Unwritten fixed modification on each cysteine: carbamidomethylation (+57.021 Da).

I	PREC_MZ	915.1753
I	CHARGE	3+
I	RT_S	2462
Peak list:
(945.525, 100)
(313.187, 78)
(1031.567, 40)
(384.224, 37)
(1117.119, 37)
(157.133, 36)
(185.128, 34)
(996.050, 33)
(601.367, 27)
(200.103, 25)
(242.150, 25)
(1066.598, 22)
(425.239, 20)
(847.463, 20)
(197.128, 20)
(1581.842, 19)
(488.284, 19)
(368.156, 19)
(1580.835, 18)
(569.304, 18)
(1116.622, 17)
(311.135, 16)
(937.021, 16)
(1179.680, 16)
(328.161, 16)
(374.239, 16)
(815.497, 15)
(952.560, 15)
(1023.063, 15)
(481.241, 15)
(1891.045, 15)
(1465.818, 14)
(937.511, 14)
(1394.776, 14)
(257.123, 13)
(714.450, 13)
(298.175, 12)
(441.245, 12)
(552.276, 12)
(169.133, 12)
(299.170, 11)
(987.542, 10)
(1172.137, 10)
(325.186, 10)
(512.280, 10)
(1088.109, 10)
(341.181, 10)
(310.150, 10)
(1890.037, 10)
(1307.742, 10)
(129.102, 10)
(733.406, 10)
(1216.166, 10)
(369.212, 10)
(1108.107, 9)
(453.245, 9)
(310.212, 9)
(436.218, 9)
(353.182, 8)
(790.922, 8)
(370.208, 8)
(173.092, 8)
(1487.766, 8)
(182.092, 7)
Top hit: ALQAQGIATPVIDASQLNHTILNGGLK 99%
Elemental formula: C120H203N35O38
Backbone bonds with an ion: 21 of 26
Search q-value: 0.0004
Order taken from the database: A1-L2, P10-V11, G24-K27
Labelled peaks: 129.102 (y1-18) | 157.133 (a2) | 169.133 (internal-PV-28) | 173.092 (internal-AT) | 185.128 (b2) | 197.128 (internal-PV) | 200.103 (internal-QA) | 242.150 (internal-LQ) | 257.123 (internal-AQG) | 298.175 (internal-TPV) | 299.170 (internal-QGI) | 310.212 (internal-PVI) | 313.187 (b3) | 328.161 (internal-QAQ) | 369.212 (internal-ATPV) | 370.208 (internal-AQGI) | 374.239 (y4) | 384.224 (b4) | 425.239 (internal-PVID) | 441.245 (internal-LQAQ) | 488.284 (y5) | 512.280 (b5) | 552.276 (b6-17) | 569.304 (b6) | 601.367 (y6) | 714.450 (y7) | 733.406 (y14^2+) | 790.922 (y15^2+) | 815.497 (y8) | 847.463 (y16^2+) | 945.525 (y18^2+) | 952.560 (y9) | 987.542 (y19-17^2+) | 996.050 (y19^2+) | 1023.063 (y20-17^2+) | 1031.567 (y20^2+) | 1066.598 (y10) | 1088.109 (y21^2+) | 1108.107 (y22-17^2+) | 1116.622 (y22^2+) | 1117.119 (y22^2+ 13C) | 1172.137 (y23-17^2+) | 1179.680 (y11) | 1216.166 (y24^2+) | 1307.742 (y12) | 1394.776 (y13) | 1465.818 (y14) | 1580.835 (y15) | 1581.842 (y15 13C) | 1890.037 (y18) | 1891.045 (y18 13C)

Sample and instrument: Proteins were proteolysed with trypsin. Instrument of acquisition: Orbitrap Fusion.